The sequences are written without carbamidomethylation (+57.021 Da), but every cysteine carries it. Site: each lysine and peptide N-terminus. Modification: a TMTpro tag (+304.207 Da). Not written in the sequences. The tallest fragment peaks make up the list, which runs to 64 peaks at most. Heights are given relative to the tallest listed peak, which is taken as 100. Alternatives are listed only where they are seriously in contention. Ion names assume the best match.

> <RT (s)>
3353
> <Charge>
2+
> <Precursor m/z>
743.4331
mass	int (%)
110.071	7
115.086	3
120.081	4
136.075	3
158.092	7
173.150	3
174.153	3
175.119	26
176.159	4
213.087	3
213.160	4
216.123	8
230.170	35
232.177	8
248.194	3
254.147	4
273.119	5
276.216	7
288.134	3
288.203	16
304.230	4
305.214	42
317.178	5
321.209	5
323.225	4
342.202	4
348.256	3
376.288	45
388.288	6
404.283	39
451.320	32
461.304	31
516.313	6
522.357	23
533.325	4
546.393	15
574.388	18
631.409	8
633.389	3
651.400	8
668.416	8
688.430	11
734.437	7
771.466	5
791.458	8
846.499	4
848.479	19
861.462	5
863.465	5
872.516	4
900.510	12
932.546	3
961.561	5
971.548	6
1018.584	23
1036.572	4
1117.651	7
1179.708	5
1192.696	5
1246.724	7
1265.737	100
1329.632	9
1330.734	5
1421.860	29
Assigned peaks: 305.214 intact tag; 376.288 a1; 404.283 b1; 451.320 y1; 461.304 b2; 522.357 y2; 546.393 a3; 574.388 b3; 631.409 b4; 633.389 y3-H2O; 651.400 y3; 688.430 b5; 734.437 y4-CH4SO; 771.466 b6-CH4SO; 791.458 y5-CH4SO; 848.479 y6-CH4SO; 900.510 b7-CH4SO; 961.561 y7-CH4SO; 971.548 b8-CH4SO; 1018.584 y8-CH4SO
Plausible peptides: {"VGLGGM[+15.9949]EAK": 0.99}
Modified residues: oxidation on M6
Molecular formula: C52[13C]14H114N12[15N]4O19S
Backbone bonds with an ion: 8 of 8
Source protein: Delta-1-pyrroline-5-carboxylate synthase (Aldh18a1, Q9Z110)
Organism: Mus musculus
Measured neutral mass: 1484.852 Da

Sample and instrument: The sample is from Mus musculus. The sample was digested using trypsin. Acquisition instrument: Orbitrap Fusion Lumos.